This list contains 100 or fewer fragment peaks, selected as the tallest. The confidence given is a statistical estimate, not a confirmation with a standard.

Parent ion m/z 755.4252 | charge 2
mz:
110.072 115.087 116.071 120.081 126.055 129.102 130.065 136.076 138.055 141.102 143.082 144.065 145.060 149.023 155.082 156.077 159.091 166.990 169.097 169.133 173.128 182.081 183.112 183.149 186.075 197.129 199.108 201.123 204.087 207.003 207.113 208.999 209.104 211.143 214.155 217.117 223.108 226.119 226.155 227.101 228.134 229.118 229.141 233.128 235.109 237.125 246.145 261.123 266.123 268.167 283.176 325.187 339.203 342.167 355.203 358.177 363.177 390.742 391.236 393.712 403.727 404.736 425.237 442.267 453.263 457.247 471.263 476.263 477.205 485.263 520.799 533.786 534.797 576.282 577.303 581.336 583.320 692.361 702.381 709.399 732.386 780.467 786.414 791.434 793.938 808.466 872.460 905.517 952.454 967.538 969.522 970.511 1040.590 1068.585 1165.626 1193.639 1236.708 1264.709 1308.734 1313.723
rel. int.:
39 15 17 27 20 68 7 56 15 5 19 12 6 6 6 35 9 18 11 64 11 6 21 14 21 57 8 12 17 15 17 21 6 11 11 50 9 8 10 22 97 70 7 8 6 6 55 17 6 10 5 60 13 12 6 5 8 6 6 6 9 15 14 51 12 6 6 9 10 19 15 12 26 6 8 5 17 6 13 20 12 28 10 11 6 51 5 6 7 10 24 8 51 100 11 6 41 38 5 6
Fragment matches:
ion	m/z
y2 +QV	246.145
y4 +PV	442.267
y6 +PY	702.381
y11	1313.723
b2 +VP	197.129
b4 +VE	425.237
b5 +R	581.336
b6 +Q	709.399
b6²⁺	355.203
b7 +V	808.466
b7²⁺	404.736
b8 +P	905.517
b8²⁺	453.263
b9 +Y	1068.585
b9²⁺	534.797
b10 +P	1165.626
b10²⁺	583.320
b11 +V	1264.709
y2-H2O	228.134
y2-NH3	229.118
b6-NH3	692.361
b7-NH3	791.434
a2	169.133
a7	780.467
a9	1040.590
a11	1236.708
int(QVP)	325.187
int(PYP)	358.177
int(VPYP)	457.247
immonium Y	136.076
Peptide matches: {"VPVERQVPYPVQV": "99%"}
PTMs: none
Calculated mass: 1508.8351 Da
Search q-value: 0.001
Measured neutral mass: 1508.836 Da

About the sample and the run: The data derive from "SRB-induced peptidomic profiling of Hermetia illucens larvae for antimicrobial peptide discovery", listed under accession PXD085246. Taxon: Hermetia illucens. The study looks for antimicrobial peptides that black soldier fly larvae make when challenged with the sulfate-reducing bacterium Desulfovibrio vulgaris. Fifth-instar larvae injected with D. vulgaris were compared with untreated control larvae by peptidomics, and upregulated peptides were screened as antimicrobial candidates. No protease step here; the peptides were measured undigested. Run on Q Exactive HF-X, fragmented with HCD.